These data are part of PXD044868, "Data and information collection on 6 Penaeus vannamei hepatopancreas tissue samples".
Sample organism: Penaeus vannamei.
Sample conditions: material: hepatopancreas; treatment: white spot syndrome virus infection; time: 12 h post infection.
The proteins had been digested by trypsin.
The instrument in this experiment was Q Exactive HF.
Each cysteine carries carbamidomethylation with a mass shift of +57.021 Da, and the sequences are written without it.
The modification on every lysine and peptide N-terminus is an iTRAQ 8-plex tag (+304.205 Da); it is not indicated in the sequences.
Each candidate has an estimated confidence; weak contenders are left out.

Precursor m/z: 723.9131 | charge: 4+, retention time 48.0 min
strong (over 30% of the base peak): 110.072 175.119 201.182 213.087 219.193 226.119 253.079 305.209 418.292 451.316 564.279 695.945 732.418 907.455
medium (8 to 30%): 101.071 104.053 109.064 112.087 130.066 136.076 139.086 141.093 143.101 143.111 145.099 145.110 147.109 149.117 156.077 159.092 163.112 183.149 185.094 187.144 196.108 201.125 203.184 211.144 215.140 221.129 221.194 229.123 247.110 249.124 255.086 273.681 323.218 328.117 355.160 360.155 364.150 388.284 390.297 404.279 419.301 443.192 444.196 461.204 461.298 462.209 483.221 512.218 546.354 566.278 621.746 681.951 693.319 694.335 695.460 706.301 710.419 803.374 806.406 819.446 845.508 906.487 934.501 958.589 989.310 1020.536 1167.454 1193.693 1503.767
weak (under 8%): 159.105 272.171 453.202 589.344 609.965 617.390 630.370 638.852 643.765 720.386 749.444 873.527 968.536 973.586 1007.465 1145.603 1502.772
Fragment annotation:
- y1, 175.119
- y4, 564.279
- y5, 693.319
- y6, 806.406
- y7, 907.455
- y8, 1020.536
- y12, 1502.772
- b1, 418.292
- b2, 546.354
- b3, 617.390
- b4, 732.418
- b5, 845.508
- b6, 958.589
- b7^2, 695.945
- y9-17^2, 566.278
- y11-18^2, 694.335
- a1, 390.297
- internal PQE, 355.160
- internal PQEQ, 483.221
- imm Q, 101.071
- imm R-17, 112.087
- imm Y, 136.076
- y12 M+1, 1503.767
Possible peptides:
  LQADLLKPQEQLTLEPYER [0.99]
Modifications: only the fixed ones
Theoretical neutral mass: 2891.6218 Da
Mass error: +0.5 ppm
Share of listed intensity explained: 32%
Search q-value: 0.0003
Protein's organism: Penaeus vannamei
Neutral mass: 2891.623 Da
Residues whose order the peaks leave open: P8-Q11, P16-E18